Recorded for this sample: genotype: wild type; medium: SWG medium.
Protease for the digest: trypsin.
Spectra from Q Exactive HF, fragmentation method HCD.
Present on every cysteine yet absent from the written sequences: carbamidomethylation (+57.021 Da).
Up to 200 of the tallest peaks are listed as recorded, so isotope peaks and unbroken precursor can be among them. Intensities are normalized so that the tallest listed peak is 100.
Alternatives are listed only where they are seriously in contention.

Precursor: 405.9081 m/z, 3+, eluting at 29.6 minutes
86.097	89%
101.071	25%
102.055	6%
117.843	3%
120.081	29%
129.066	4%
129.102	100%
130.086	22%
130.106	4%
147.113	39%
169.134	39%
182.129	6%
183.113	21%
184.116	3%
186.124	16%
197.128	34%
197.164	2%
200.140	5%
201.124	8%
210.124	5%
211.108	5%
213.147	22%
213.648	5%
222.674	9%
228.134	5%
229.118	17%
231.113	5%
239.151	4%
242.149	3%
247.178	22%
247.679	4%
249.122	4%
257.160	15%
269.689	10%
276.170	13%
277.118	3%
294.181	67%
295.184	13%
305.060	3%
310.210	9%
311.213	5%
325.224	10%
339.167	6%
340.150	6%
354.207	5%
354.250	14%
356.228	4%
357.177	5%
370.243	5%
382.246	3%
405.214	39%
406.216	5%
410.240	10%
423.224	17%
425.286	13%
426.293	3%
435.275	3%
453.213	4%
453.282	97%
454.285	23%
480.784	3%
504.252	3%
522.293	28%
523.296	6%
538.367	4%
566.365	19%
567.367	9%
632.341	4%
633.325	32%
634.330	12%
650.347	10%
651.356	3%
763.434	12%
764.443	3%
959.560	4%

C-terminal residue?
K = lysine.

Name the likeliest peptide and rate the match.
* AGKPVIQVEFK | 0.99

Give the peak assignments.
147.113	y1
294.181	y2
423.224	y3
522.293	y4
650.347	y5
763.434	y6
959.560	y8
129.066	b2
257.160	b3
453.282	b5
566.365	b6
129.102	y1-H2O
130.086	y1-NH3
276.170	y2-H2O
405.214	y3-H2O
632.341	y5-H2O
633.325	y5-NH3
239.151	b3-H2O
120.081	b3-H2O++
435.275	b5-H2O
101.071	a2
425.286	a5
538.367	a6
169.134	internal PV-CO
186.124	internal GK
197.128	internal PV
200.140	internal QV-CO
201.124	internal VE-CO
211.108	internal VE-H2O
228.134	internal QV
229.118	internal VE
242.149	internal IQ
249.122	internal EF-CO
277.118	internal EF
310.210	internal PVI
325.224	internal KPV
339.167	internal QVE-H2O
357.177	internal QVE
382.246	internal GKPV
86.097	imm. L/I
102.055	imm. E
130.106	y1-H2O isotope
295.184	y2 isotope
406.216	y3-H2O isotope
426.293	a5 isotope
454.285	b5 isotope
523.296	y4 isotope
567.367	b6 isotope
634.330	y5-NH3 isotope
651.356	y5 isotope
764.443	y6 isotope

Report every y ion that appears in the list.
y1, y2, y3, y4, y5, y6 and y8.